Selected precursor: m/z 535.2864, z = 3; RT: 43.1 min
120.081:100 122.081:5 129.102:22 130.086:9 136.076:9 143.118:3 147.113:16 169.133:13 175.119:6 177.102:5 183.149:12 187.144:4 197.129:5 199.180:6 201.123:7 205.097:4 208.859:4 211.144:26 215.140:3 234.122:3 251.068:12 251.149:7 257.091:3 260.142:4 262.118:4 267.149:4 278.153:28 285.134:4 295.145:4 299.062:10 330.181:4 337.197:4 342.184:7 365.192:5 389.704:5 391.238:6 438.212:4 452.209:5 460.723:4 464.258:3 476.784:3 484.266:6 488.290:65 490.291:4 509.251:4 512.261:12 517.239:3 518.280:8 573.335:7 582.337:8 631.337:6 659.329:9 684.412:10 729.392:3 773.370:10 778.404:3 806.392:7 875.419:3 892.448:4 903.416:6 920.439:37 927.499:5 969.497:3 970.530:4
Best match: FGGLHFFNPVPLMK
Confidence in the match: 99%
PTMs: none
Chemical formula: C79H114N18O16S
Theoretical neutral mass: 1602.8381 Da
Explained intensity: 75%
Bonds covered: 11 of 13
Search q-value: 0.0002
Protein match: Hydroxyacyl-coenzyme A dehydrogenase, mitochondrial (pdam_00009464, A0A3M6TGA8)
Residues: 182-195
Neutral mass: 1602.837 Da
Order taken from the database: F1-G2, L4-H5
Peak labels: 120.08 -> F immonium; 129.10 -> y1-H2O; 130.09 -> y1-NH3; 147.11 -> y1; 169.13 -> int(PV-CO); 177.10 -> a2; 183.15 -> int(PL-CO); 197.13 -> int(PV); 205.10 -> b2; 211.14 -> int(PL); 234.12 -> a3; 251.15 -> int(LH); 260.14 -> y2-H2O; 262.12 -> b3; 267.15 -> int(FF-CO); 278.15 -> y2; 285.13 -> int(HF); 295.15 -> int(FF); 342.18 -> int(PLM); 365.19 -> int(GGLH); 391.24 -> y3; 452.21 -> b8-NH3^2; 460.72 -> b8^2; 484.27 -> a5; 488.29 -> y4; 509.25 -> b9^2; 512.26 -> b5; 631.34 -> a6; 659.33 -> b6; 684.41 -> y6; 778.40 -> a7; 806.39 -> b7; 892.45 -> a8; 903.42 -> b8-NH3; 920.44 -> b8

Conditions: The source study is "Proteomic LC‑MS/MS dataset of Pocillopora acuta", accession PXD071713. The sample under study is from Pocillopora acuta. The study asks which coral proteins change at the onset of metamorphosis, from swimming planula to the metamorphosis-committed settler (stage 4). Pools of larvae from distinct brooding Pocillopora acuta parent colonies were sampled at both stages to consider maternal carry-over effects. Sample details: material: whole larvae (pool of 10); time: stage 4 settler. Proteins were digested with trypsin. For these measurements the instrument was Q Exactive HF and fragmentation was done by HCD.